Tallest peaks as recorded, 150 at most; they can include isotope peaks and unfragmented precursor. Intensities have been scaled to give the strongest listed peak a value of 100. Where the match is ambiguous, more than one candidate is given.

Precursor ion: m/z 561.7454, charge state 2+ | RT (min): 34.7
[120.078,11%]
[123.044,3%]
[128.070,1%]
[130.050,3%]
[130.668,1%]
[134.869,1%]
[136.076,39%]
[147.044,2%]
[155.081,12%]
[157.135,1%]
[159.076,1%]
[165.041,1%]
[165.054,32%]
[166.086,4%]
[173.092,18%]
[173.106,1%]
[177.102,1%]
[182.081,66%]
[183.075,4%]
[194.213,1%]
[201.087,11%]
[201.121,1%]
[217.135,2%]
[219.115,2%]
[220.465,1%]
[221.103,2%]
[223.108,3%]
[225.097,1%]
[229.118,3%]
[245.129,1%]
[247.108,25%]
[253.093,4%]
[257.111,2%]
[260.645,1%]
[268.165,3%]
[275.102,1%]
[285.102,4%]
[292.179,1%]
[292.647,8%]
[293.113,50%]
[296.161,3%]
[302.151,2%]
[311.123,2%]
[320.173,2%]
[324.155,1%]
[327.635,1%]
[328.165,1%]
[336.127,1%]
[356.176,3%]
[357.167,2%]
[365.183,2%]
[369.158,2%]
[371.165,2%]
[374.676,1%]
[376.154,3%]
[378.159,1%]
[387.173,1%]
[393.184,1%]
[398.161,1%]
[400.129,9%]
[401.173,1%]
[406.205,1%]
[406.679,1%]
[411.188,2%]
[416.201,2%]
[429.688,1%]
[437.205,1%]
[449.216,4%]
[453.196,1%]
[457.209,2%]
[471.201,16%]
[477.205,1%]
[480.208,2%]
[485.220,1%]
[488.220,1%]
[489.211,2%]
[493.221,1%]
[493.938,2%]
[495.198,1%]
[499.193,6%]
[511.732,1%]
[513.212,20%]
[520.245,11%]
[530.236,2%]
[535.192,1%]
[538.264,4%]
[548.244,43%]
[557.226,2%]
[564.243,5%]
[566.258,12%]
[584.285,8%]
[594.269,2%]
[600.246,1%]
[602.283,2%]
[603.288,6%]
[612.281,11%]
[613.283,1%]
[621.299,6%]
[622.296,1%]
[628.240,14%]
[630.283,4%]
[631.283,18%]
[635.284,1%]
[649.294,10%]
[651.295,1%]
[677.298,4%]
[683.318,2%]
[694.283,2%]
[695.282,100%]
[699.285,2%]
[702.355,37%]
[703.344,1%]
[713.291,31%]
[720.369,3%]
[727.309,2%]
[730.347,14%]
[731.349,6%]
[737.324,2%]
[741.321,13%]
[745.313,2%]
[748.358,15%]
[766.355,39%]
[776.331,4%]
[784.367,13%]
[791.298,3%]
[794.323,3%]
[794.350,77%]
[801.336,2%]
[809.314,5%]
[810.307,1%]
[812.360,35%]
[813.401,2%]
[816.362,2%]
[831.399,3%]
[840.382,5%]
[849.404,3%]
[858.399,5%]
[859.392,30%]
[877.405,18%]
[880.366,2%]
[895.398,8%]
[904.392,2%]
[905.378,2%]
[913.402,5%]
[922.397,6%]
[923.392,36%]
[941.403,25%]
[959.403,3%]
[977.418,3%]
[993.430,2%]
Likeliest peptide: EALDHM[Oxidation]VEY (prob. 0.99)
Modified residues: oxidation on M6 | Monoisotopic mass: 1121.4699 Da | Cleavages seen: 8 of 8 | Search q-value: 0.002 | Protein match: Perilipin-3 (PLIN3, O60664) | Species: Homo sapiens
Labelled peaks:
m/z 182.081: y1 +Y
m/z 311.123: y2 +E
m/z 557.226: y4 +M[Oxidation]V
m/z 694.283: y5 +H
m/z 809.314: y6 +D
m/z 922.397: y7 +L
m/z 993.430: y8 +A
m/z 201.087: b2 +EA
m/z 566.258: b5 +LDH
m/z 713.291: b6 +M[Oxidation]
m/z 812.360: b7 +V
m/z 406.679: b7++
m/z 941.403: b8 +E
m/z 471.201: b8++
m/z 293.113: y2-H2O
m/z 630.283: y5-CH4SO
m/z 745.313: y6-CH4SO
m/z 791.298: y6-H2O
m/z 858.399: y7-CH4SO
m/z 904.392: y7-H2O
m/z 488.220: y8-H2O++
m/z 183.075: b2-H2O
m/z 296.161: b3-H2O
m/z 411.188: b4-H2O
m/z 548.244: b5-H2O
m/z 649.294: b6-CH4SO
m/z 695.282: b6-H2O
m/z 748.358: b7-CH4SO
m/z 794.350: b7-H2O
m/z 877.405: b8-CH4SO
m/z 923.392: b8-H2O
m/z 173.092: a2
m/z 538.264: a5
m/z 784.367: a7
m/z 913.402: a8
m/z 201.121: int. LD-CO
m/z 225.097: int. DH-CO
m/z 229.118: int. LD
m/z 253.093: int. DH
m/z 285.102: int. HM[Oxidation]
m/z 376.154: int. M[Oxidation]VE
m/z 400.129: int. DHM[Oxidation]
m/z 499.193: int. DHM[Oxidation]V
m/z 513.212: int. LDHM[Oxidation]
m/z 136.076: Imm-Y

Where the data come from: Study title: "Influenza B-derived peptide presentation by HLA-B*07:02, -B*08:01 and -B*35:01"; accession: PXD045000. Sample species: Homo sapiens. Recorded for this sample: strain: C1R.B*35:01; material: B-lymphoblastoid cells; genotype: transfected with HLA-B*35:01; treatment: uninfected; extract: HLA class I peptides immunopurified with W6/32 antibody; fraction: pool 7. Was there a digestion step? No, the peptides were measured without protease treatment. Instrument | Q Exactive.